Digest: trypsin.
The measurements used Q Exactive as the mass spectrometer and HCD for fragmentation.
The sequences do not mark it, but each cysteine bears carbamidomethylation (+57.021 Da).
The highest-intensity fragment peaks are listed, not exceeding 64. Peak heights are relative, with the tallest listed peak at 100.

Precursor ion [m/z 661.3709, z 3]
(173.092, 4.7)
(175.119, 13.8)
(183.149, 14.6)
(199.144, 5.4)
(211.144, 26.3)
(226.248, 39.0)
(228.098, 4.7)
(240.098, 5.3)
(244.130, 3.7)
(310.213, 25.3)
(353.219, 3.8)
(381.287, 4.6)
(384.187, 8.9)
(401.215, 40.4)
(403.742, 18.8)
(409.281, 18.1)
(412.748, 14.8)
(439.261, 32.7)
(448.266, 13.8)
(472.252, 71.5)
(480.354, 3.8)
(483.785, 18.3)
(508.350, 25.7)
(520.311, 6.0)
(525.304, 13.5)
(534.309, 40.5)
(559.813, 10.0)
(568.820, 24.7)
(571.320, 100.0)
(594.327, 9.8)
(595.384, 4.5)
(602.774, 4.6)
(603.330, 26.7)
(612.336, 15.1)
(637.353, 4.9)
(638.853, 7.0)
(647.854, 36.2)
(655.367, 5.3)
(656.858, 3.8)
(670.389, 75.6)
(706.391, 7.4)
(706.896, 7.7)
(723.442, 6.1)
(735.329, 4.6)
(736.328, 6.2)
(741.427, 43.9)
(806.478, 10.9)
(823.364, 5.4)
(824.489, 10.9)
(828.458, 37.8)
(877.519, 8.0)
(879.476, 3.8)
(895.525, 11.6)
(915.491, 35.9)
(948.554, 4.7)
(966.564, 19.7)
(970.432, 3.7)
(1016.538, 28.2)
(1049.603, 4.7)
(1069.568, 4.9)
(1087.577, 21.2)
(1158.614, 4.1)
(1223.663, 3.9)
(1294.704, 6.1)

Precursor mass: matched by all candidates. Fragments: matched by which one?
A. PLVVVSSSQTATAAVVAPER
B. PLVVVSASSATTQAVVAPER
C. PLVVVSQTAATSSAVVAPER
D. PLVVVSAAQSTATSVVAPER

Chosen: C (PLVVVSQTAATSSAVVAPER).

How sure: almost certain
Fragment matches:
- y_5, 571.320
- y_6, 670.389
- y_4, 472.252
- y_7, 741.427
- y_3, 401.215
- y_8, 828.458
- y_9, 915.491
- y_10, 1016.538
- b_2, 211.144
- b_5, 508.350
- b_3, 310.213
- y_11, 1087.577
- b_10, 966.564
- b_4, 409.281
- a_2, 183.149
- y_1, 175.119
- b_9, 895.525
- b_8-H2O, 806.478
- b_8, 824.489
- y_3-NH3, 384.187
- b_9-H2O, 877.519
- b_14-H2O, 1294.704
- b_7, 723.442
- int(VV), 199.144
- precursor-H2O+++, 655.367
- y_11-H2O, 1069.568
- int(TA), 173.092
- b_10-H2O, 948.554
- b_11-H2O, 1049.603
- a_4, 381.287
- b_6, 595.384
- y_12, 1158.614
- b_13-H2O, 1223.663
- a_5, 480.354
- int(TAA), 244.130